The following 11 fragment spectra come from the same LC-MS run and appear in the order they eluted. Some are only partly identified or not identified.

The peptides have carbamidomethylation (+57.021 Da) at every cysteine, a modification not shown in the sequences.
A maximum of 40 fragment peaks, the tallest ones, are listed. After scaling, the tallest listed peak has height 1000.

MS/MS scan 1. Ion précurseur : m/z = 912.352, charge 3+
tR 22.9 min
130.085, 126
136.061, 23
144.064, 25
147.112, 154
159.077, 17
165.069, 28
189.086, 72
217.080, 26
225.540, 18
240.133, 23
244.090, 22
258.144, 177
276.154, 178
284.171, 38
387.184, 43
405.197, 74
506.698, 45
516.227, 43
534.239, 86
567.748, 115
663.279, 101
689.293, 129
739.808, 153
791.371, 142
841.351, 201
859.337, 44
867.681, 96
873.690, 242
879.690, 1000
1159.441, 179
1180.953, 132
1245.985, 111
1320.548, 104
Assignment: DTDS[+79.9663]DREAGTETGGENNDKEEEEK
Posterior probability: 70%
Alternative assignments: DTDSDREAGT[+79.9663]ETGGENNDKEEEEK, 15%; DT[+79.9663]DSDREAGTETGGENNDKEEEEK, 5%
Protein's organism: Homo sapiens
Precursor neutral mass: 2734.034 Da
Identified fragments for the first candidate: 879.690 parent-H3PO4³⁺, 1159.441 b11-H3PO4, 276.154 y2, 258.144 y2-H2O, 147.112 y1, 739.808 y13²⁺, 791.371 y6, 689.293 y12²⁺, 130.085 y1-NH3, 567.748 y9²⁺, 1245.985 b23-H3PO4²⁺, 1320.548 y11, 663.279 y5, 534.239 y4, 405.197 y3, 189.086 a2, 387.184 y3-H2O, 516.227 y4-H2O, 217.080 b2, 244.090 int EN, 159.077 int GT

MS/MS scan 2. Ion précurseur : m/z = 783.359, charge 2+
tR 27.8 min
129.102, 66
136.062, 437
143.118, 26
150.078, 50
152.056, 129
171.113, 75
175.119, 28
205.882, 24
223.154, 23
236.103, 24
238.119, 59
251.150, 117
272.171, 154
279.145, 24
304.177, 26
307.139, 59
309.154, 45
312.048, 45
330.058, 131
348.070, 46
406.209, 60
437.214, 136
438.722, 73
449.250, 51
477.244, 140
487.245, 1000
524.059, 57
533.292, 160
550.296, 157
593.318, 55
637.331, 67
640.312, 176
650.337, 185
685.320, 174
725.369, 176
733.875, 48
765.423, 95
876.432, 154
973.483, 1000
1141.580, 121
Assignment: VASS[+79.9663]PAPPEGPSHPR
Posterior probability: 70%
Alternative assignments: VAS[+79.9663]SPAPPEGPSHPR, 25%
Protein's organism: Homo sapiens
Precursor neutral mass: 1564.703 Da
Identified fragments for the first candidate: 973.483 y9, 487.245 y9²⁺, 650.337 y6, 272.171 y2, 876.432 y8, 1141.580 y11, 171.113 b2, 438.722 y8²⁺, 593.318 y5, 175.119 y1, 143.118 a2

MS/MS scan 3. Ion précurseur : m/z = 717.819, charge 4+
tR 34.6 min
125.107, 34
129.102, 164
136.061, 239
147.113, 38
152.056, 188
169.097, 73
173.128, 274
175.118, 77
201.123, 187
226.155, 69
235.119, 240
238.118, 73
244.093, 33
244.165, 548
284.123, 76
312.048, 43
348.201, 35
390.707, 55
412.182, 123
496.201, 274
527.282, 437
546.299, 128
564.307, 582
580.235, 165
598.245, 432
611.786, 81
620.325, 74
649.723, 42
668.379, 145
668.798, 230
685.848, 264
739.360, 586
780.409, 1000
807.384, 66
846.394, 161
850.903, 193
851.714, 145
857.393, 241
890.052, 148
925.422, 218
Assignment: LSPERSS[+79.9663]DSESNENEPHLPHGVSQR
Posterior probability: 30%
Alternative assignments: LSPERS[+79.9663]SDSESNENEPHLPHGVSQR, 25%; LSPERSSDS[+79.9663]ESNENEPHLPHGVSQR, 20%; LS[+79.9663]PERSSDSESNENEPHLPHGVSQR, 10%
Protein's organism: Homo sapiens
Precursor neutral mass: 2867.247 Da
Identified fragments for the first candidate: 780.409 y7, 564.307 y10²⁺, 173.128 a2, 685.848 y12²⁺, 235.119 int PH, 850.903 y15²⁺, 201.123 b2, 890.052 y23³⁺, 546.299 y5, 175.118 y1, 807.384 y14²⁺, 390.707 y7²⁺, 348.201 int PHL, 244.093 int NE

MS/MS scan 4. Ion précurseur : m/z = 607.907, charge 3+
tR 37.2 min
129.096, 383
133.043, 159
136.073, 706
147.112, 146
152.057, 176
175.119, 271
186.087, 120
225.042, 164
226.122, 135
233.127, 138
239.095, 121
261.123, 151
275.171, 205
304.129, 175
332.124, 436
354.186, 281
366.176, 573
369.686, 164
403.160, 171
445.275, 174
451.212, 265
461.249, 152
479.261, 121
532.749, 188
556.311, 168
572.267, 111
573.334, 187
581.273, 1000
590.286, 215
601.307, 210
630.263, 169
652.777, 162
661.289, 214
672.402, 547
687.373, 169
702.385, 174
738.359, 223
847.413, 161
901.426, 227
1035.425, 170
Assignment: [-17.0265]-QGYACPYYHNS[+79.9663]KDR
Posterior probability: 99%
Alternative assignments: none
Protein's organism: Homo sapiens
Precursor neutral mass: 1820.699 Da
Identified fragments: 581.273 y9-H3PO4²⁺, 136.073 imm. Y, 332.124 b3, 175.119 y1, 451.212 y7-H3PO4²⁺, 901.426 y7-H3PO4, 738.359 y6-H3PO4, 661.289 y10-H3PO4²⁺, 601.307 y5-H3PO4, 532.749 y8-H3PO4²⁺, 304.129 a3, 403.160 b4, 630.263 y9²⁺, 369.686 y6-H3PO4²⁺, 133.043 imm. C(cam), 261.123 int PY, 233.127 int PY-CO

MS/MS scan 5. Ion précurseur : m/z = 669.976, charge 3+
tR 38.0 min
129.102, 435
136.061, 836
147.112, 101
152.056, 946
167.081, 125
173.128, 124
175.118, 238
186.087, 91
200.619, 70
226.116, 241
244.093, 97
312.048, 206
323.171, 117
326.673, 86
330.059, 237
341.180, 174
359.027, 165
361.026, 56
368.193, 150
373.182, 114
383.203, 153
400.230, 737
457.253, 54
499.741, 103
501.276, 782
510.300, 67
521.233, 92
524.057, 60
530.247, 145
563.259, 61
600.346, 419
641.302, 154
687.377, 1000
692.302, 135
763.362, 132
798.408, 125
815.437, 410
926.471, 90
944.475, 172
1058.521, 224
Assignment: QGSITS[+79.9663]PQANEQSVTPQR
Posterior probability: 70%
Alternative assignments: QGS[+79.9663]ITSPQANEQSVTPQR, 20%; QGSIT[+79.9663]SPQANEQSVTPQR, 10%
Protein's organism: Homo sapiens
Precursor neutral mass: 2006.906 Da
Identified fragments for the first candidate: 687.377 y6, 501.276 y4, 400.230 y3, 600.346 y5, 815.437 y7, 226.116 int PQ, 175.118 y1, 1058.521 y9, 944.475 y8, 383.203 y3-NH3, 368.193 b4-H2O, 798.408 y7-NH3, 244.093 int NE, 186.087 b2, 926.471 y8-H2O, 200.619 y3²⁺

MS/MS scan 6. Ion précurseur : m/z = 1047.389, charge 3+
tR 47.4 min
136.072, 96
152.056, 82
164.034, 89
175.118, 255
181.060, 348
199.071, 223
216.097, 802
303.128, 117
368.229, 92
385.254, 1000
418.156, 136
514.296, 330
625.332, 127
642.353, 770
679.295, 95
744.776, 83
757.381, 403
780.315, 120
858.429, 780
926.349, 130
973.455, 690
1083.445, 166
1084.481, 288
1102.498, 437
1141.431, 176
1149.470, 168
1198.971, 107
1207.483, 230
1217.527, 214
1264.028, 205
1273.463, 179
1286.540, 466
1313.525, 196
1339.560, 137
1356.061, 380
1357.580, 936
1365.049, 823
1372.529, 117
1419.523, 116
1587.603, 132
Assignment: SQSDLDDQHDYDS[+79.9663]VAS[+79.9663]DEDTDQEPLR
Posterior probability: 98%
Alternative assignments: none
Protein's organism: Homo sapiens
Precursor neutral mass: 3139.145 Da
Identified fragments: 385.254 y3, 1357.580 y12-H3PO4, 216.097 b2, 858.429 y7, 642.353 y5, 973.455 y8, 1286.540 y11-H3PO4, 1102.498 y9, 757.381 y6, 514.296 y4, 1084.481 y9-H2O, 175.118 y1, 199.071 b2-NH3, 1217.527 y10, 1141.431 b10, 418.156 b4, 1587.603 b14-H3PO4, 625.332 y5-NH3, 303.128 b3, 1419.523 b12, 679.295 y12-H3PO4²⁺, 368.229 y3-NH3, 744.776 b13-H3PO4²⁺

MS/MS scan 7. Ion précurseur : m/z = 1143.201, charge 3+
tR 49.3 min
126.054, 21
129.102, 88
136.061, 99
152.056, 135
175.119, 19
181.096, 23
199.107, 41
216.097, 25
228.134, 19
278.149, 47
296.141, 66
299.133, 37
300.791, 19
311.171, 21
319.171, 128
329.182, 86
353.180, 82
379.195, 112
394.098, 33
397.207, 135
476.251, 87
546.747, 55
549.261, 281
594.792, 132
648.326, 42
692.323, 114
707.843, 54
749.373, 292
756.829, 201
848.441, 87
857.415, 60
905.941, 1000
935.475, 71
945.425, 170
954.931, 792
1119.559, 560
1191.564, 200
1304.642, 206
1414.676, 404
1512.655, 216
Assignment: KAEFPSSGSNSVLNTPPTTPES[+79.9663]PSSVTVTEGSR
Posterior probability: 99%
Alternative assignments: none
Protein's organism: Homo sapiens
Precursor neutral mass: 3426.581 Da
Identified fragments: 905.941 y18-H3PO4²⁺, 954.931 y18²⁺, 1119.559 y11, 1414.676 y14-H3PO4, 749.373 y7, 549.261 y5, 1512.655 y14, 1304.642 b13, 756.829 y14²⁺, 1191.564 b12, 397.207 int TPPT, 594.792 y12-H3PO4²⁺, 319.171 y3, 848.441 y8, 476.251 b4, 329.182 b3, 935.475 y9, 857.415 b17²⁺, 546.747 b11²⁺, 707.843 y14-H3PO4²⁺, 278.149 b5-H2O²⁺, 648.326 y6, 199.107 int TP, 394.098 int PES[+79.9663], 216.097 y4-NH3²⁺, 181.096 int TP-H2O, 311.171 b3-H2O, 228.134 int LN, 175.119 y1

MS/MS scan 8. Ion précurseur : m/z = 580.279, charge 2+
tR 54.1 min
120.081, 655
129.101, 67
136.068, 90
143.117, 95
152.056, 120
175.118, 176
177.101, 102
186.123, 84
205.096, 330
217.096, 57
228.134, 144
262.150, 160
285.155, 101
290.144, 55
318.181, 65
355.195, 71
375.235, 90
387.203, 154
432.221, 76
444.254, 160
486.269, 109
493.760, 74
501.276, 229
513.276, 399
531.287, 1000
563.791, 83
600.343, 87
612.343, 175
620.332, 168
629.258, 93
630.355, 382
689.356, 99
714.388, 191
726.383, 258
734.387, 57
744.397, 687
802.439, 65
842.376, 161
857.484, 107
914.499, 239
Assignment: FGLNVSS[+79.9663]ISR
Posterior probability: 85%
Alternative assignments: FGLNVS[+79.9663]SISR, 10%
Protein's organism: Homo sapiens
Precursor neutral mass: 1158.543 Da
Identified fragments for the first candidate: 531.287 b5, 744.397 y7-H3PO4, 120.081 imm. F, 513.276 b5-H2O, 630.355 y6-H3PO4, 205.096 b2, 914.499 y9-H3PO4, 175.118 y1, 842.376 y7, 444.254 y4-H3PO4, 262.150 y2, 228.134 int LN, 857.484 y8-H3PO4, 177.101 a2, 285.155 int GLN, 629.258 y5, 375.235 y3, 432.221 b4, 318.181 b3

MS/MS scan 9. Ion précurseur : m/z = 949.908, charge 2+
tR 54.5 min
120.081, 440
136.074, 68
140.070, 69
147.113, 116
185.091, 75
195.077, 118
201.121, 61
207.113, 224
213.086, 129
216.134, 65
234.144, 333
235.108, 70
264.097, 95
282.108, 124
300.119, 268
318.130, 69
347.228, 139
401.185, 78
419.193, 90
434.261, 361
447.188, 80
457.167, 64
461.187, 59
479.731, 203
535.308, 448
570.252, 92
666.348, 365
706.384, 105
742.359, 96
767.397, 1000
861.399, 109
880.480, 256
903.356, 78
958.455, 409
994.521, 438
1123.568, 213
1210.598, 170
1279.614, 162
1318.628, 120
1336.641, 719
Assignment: ETSFGS[+79.9663]SENITMTSLSK
Posterior probability: 98%
Alternative assignments: none
Protein's organism: Homo sapiens
Precursor neutral mass: 1897.801 Da
Identified fragments: 767.397 y7, 1336.641 y13-H3PO4, 535.308 y5, 120.081 imm. F, 994.521 y9, 666.348 y6, 434.261 y4, 234.144 y2, 300.119 b3-H2O, 880.480 y8, 207.113 int SF-CO, 1123.568 y10, 1210.598 y11, 1279.614 y12-H3PO4, 347.228 y3, 213.086 b2-H2O, 147.113 y1, 742.359 y14-H3PO4²⁺, 447.188 b4-H2O, 235.108 int SF, 318.130 b3, 216.134 y2-H2O, 201.121 int SL

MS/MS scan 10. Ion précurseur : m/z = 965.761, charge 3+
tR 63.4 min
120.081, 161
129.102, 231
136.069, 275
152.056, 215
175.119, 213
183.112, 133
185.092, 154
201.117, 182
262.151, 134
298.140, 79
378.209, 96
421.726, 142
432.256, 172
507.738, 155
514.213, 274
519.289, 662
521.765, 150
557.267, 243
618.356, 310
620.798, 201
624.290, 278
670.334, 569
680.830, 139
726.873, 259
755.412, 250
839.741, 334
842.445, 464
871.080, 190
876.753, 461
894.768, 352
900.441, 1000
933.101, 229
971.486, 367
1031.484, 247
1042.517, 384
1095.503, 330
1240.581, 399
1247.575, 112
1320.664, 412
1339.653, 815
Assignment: VT[+79.9663]PTKESYTEEIVS[+79.9663]EAESHVSGISR
Posterior probability: 80%
Alternative assignments: VTPT[+79.9663]KESYTEEIVS[+79.9663]EAESHVSGISR, 15%
Protein's organism: Homo sapiens
Precursor neutral mass: 2894.261 Da
Identified fragments for the first candidate: 1339.653 y13-H3PO4, 519.289 y5, 670.334 y13-H3PO4²⁺, 842.445 y8, 1240.581 y12-H3PO4, 1042.517 y10, 971.486 y9, 618.356 y6, 624.290 b11-H3PO4²⁺, 726.873 y14-H3PO4²⁺, 755.412 y7, 1031.484 y19-H3PO4²⁺, 933.101 parent-H3PO4³⁺, 175.119 y1, 620.798 y12-H3PO4²⁺, 432.256 y4, 521.765 y10²⁺, 421.726 y8²⁺, 680.830 b12-H3PO4²⁺, 262.151 y2, 183.112 b2-H3PO4, 1247.575 b11-H3PO4, 378.209 y7²⁺

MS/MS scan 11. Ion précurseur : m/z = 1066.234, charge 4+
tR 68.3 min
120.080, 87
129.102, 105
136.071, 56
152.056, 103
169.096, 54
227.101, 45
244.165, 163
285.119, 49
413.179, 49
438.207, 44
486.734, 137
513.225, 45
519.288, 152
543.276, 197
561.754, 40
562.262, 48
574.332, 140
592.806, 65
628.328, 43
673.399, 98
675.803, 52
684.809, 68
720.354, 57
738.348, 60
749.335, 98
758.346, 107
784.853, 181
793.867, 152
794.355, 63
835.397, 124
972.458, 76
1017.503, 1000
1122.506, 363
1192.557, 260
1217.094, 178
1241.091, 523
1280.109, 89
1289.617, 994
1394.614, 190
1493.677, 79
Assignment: S[+79.9663]NTQGPAYSHLTEFAPPPTPMVDHLVASNPFEDDFGAPK
Posterior probability: 30%
Alternative assignments: SNTQGPAYS[+79.9663]HLTEFAPPPTPMVDHLVASNPFEDDFGAPK, 25%; SNT[+79.9663]QGPAYSHLTEFAPPPTPMVDHLVASNPFEDDFGAPK, 20%; SNTQGPAYSHLT[+79.9663]EFAPPPTPMVDHLVASNPFEDDFGAPK, 10%
Protein's organism: Homo sapiens
Precursor neutral mass: 4260.907 Da
Identified fragments for the first candidate: 1289.617 y24²⁺, 1241.091 y23²⁺, 1122.506 y10, 1192.557 y22²⁺, 1394.614 y13, 244.165 y2, 519.288 y5, 793.867 b15-H3PO4²⁺, 758.346 b14-H3PO4²⁺, 129.102 y1-H2O, 749.335 y7, 120.080 imm. F, 1493.677 y14, 684.809 b13-H3PO4²⁺, 738.348 y14-H2O²⁺, 169.096 int PA, 413.179 b4-H3PO4, 285.119 b3-H3PO4, 513.225 y9²⁺, 561.754 y10²⁺

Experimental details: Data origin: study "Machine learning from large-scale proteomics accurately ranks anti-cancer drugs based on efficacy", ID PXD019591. Source organism: Homo sapiens. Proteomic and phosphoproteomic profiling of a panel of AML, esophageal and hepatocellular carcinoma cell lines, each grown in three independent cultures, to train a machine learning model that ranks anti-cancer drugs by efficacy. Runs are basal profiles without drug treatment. Experimental condition: material: cancer cell line. Enzymatic digestion was performed using trypsin. Spectrometer: Q Exactive Plus.